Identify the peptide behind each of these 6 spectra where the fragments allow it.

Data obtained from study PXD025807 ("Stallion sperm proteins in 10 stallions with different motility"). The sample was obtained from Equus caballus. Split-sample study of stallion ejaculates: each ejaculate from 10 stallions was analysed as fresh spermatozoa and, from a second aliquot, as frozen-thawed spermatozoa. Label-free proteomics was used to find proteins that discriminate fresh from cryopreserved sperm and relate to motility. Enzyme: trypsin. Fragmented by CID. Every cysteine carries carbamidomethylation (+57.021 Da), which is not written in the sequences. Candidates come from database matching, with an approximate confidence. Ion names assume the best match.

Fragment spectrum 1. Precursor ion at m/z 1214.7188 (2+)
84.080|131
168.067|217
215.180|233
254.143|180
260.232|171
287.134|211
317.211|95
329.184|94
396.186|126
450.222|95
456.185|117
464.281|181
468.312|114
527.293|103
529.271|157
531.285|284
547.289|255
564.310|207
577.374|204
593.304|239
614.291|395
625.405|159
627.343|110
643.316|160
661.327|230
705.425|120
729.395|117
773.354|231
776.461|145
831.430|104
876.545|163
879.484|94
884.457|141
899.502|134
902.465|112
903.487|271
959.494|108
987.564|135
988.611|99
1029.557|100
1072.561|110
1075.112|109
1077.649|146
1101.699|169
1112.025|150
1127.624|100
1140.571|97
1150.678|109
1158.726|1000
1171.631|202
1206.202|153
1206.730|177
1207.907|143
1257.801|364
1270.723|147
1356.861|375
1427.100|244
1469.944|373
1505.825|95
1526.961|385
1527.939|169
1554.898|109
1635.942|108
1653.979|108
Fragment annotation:
- y4, 464.281
- y5, 577.374
- y6, 705.425
- y7, 776.461
- y9, 988.611
- y10, 1101.699
- y11, 1158.726
- y12, 1257.801
- y13, 1356.861
- y14, 1469.944
- y15, 1526.961
- y22 2+, 1150.678
- b6, 547.289
- b7, 661.327
- b9, 902.465
- b10, 959.494
- b11, 1072.561
- b12, 1171.631
- b13, 1270.723
- b6-H2O, 529.271
- b7-H2O, 643.316
- b9-H2O, 884.457
- b17-NH3, 1635.942
- parent-NH3 2+, 1206.202
- immonium K-NH3, 84.080
Likeliest peptide: GAFGTLNQLGIVVGILVAQIFGLK, probability 99%
Modified residues: none
Mass error: -0.9 ppm
Share of listed intensity explained: 47%
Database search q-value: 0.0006
Protein: Solute carrier family 2, facilitated glucose transporter member 3 (SLC2A3, A0A9L0RYT5)
Species: Equus caballus
Neutral mass: 2427.423 Da

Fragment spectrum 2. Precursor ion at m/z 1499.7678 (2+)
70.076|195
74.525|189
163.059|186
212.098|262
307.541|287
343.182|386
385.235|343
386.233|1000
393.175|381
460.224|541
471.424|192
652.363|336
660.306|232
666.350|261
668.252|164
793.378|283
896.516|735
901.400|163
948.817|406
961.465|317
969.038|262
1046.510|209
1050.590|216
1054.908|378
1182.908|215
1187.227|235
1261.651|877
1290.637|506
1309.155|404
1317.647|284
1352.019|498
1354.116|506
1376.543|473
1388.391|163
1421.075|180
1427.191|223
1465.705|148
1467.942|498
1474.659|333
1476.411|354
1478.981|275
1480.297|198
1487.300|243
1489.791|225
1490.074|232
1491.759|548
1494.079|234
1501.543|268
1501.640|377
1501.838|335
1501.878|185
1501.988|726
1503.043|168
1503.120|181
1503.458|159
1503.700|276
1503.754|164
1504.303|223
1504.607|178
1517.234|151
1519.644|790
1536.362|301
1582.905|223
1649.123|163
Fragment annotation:
- y7, 793.378
- y9, 961.465
- b10, 1050.590
- y4-H2O, 460.224
Likeliest peptide: LGRPTLPSEVGTIICDITNPASLDEMAK, probability 60%
Neutral mass: 2997.521 Da

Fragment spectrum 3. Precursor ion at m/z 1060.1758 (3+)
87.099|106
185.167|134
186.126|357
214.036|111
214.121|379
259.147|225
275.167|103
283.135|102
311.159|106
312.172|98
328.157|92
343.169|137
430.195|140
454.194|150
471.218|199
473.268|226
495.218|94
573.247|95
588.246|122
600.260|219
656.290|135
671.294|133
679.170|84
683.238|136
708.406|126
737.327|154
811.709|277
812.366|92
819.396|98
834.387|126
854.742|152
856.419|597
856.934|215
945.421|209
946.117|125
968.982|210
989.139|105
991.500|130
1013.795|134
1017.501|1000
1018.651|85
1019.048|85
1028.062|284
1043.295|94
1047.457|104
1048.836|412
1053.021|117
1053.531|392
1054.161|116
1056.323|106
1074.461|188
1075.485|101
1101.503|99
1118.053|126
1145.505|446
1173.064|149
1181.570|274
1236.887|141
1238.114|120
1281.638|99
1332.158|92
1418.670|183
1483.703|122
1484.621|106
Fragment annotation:
- y2, 275.167
- y4, 473.268
- y15 2+, 856.419
- y17 2+, 968.982
- y18 2+, 1017.501
- y19 2+, 1053.021
- y21 2+, 1181.570
- y26 2+, 1418.670
- y26 3+, 946.117
- b4, 430.195
- b9, 945.421
- b10, 1074.461
- b11, 1145.505
- y10-H2O, 1101.503
- y13-H2O, 1483.703
- y21-NH3 2+, 1173.064
- b6-H2O, 600.260
- b7-H2O, 671.294
- a2, 186.126
- parent-H2O 3+, 1054.161
- internal AQQ, 328.157
Likeliest peptide: NVESSTAQQEAPPQPLERPEEAETSPTQK, probability 90%
Modified residues: none
Mass error: -0.2 ppm
Share of listed intensity explained: 44%
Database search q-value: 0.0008
Protein: LRRC37A/B like protein 1 C-terminal domain-containing protein (LOC100063851, A0A9L0T5T2)
Species: Equus caballus
Neutral mass: 3177.506 Da

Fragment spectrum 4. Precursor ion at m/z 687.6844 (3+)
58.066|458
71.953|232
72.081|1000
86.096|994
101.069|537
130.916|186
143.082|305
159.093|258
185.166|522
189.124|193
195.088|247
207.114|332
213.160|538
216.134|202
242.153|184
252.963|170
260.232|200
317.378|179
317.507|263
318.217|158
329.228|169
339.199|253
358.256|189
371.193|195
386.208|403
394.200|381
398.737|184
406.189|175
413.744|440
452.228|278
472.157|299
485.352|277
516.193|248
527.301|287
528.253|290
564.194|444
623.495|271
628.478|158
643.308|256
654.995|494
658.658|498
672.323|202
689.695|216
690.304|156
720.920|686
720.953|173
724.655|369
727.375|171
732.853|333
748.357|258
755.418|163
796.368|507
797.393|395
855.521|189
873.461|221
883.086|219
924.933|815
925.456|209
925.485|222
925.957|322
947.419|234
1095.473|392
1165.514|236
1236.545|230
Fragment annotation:
- y3, 406.189
- y5, 690.304
- y8, 947.419
- y10, 1165.514
- y11, 1236.545
- y14 2+, 796.368
- y17 2+, 924.933
- b2, 213.160
- b4-H2O, 339.199
- a2, 185.166
- immonium V, 72.081
- immonium L/I, 86.096
- immonium Q, 101.069
Likeliest peptide: VLGSLQNLAAFADAFHCAR, probability 90%
Modified residues: only the fixed ones
Mass error: +2.5 ppm
Share of listed intensity explained: 31%
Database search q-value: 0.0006
Protein: Membrane metalloendopeptidase like 1 (MMEL1, F6XJH7)
Species: Equus caballus
Neutral mass: 2060.031 Da

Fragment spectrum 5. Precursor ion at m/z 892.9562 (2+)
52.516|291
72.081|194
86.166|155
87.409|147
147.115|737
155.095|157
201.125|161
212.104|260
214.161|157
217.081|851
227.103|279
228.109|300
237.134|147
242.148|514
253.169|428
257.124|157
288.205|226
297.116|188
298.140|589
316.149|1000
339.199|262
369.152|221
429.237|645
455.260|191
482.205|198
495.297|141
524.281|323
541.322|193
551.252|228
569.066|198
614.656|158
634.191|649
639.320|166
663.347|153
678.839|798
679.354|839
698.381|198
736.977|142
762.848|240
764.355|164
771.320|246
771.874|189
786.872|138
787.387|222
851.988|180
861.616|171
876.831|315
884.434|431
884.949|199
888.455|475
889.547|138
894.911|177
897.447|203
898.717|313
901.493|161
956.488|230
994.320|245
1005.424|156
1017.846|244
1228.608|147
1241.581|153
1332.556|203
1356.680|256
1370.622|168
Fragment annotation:
- y1, 147.115
- y8, 888.455
- y12, 1356.680
- y12 2+, 678.839
- b2, 217.081
- b3, 316.149
- b4, 429.237
- b8, 897.447
- b3-H2O, 298.140
- parent-NH3 2+, 884.434
- immonium V, 72.081
Likeliest peptide: DTVLPEIEGAKPQMEK, probability 90%
Modified residues: none
Mass error: -2.7 ppm
Share of listed intensity explained: 34%
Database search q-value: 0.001
Protein: Solute carrier family 9 member B1 (SLC9B1, F6SVC3)
Species: Equus caballus
Neutral mass: 1783.898 Da

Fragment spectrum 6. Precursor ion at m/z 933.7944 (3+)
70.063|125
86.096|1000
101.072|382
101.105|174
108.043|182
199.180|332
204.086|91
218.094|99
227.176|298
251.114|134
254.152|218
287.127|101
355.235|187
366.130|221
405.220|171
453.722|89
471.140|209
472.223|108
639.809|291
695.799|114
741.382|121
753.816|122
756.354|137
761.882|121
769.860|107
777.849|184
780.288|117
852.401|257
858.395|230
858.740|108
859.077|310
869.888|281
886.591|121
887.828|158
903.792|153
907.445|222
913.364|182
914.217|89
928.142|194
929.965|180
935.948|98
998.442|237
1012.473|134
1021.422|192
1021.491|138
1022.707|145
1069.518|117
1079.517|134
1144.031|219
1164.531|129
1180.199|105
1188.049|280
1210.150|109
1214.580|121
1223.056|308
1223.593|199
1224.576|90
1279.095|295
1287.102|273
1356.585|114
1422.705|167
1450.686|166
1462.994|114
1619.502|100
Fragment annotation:
- y7 2+, 453.722
- y17 2+, 1021.491
- y19 2+, 1144.031
- y21 2+, 1223.056
- y22 2+, 1287.102
- y22 3+, 858.395
- b2, 227.176
- b3, 355.235
- b14 2+, 761.882
- y18-H2O 2+, 1069.518
- y21-NH3 2+, 1214.580
- b10-NH3, 1012.473
- a2, 199.180
- immonium P, 70.063
- immonium L/I, 86.096
- immonium K, 101.105
Likeliest peptide: IIQASMNPSSHKLDEELCQTLTQR, probability 90%
Modified residues: only the fixed ones
Mass error: -2.8 ppm
Share of listed intensity explained: 32%
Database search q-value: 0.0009
Protein: Spermatosis and centriole associated 1 (SPATC1, A0A9L0TIY4)
Species: Equus caballus
Neutral mass: 2798.361 Da